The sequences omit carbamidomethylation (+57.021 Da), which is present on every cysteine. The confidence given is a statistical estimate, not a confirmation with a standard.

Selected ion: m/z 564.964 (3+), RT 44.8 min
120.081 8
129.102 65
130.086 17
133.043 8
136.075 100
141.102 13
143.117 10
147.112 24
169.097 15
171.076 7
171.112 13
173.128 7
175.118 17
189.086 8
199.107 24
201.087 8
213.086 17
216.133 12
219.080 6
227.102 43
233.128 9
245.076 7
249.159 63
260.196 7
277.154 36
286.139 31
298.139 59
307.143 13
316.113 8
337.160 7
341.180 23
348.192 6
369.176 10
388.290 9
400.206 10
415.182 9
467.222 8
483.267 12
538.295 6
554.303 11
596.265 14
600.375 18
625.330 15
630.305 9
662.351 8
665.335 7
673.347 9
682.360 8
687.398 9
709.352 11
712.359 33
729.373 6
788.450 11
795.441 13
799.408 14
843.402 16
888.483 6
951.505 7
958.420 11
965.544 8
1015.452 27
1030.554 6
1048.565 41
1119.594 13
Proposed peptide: IYAPEAPYTSPDKLK
Confidence in the match: very strong, 99%
Modified residues: none | Monoisotopic mass: 1691.8770 Da | Share of listed intensity explained: 52% | Backbone bonds with an ion: 11 of 14 | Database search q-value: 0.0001 | From protein: Sister chromatid cohesion protein PDS5 homolog B (Pds5b, Q4VA53) | Protein positions: 90-104 | Organism: Mus musculus | Neutral mass: 1691.870 Da
Fragment ions:
| m/z | ion |
|---|---|
| 129.102 | y1-H2O |
| 130.086 | y1-NH3 |
| 136.075 | Y immonium |
| 147.112 | y1 |
| 249.159 | a2 |
| 260.196 | y2 |
| 277.154 | b2 |
| 286.139 | TSP internal |
| 298.139 | APE internal |
| 341.180 | PDK internal |
| 348.192 | b3 |
| 369.176 | APEA internal |
| 388.290 | y3 |
| 600.375 | y5 |
| 673.347 | y12 2+ |
| 687.398 | y6 |
| 788.450 | y7 |
| 951.505 | y8 |
| 1030.554 | y9-H2O |
| 1048.565 | y9 |
| 1119.594 | y10 |
Apparently also in the isolation window: SKVDEAVAVLQAHQAK (3+, m/z 565.31): b2 216.133, y4 483.267, y5 554.303, b6 630.305, y6 682.360, b7 729.373, y7 795.441, y9 965.544

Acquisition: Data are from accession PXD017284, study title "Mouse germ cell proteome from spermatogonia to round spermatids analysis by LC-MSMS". Sample species: Mus musculus. Sample details: material: male germ cells; fraction: fraction 3. Digestion: trypsin. The fragmentation method was HCD, and the measurements were made on Q Exactive HF.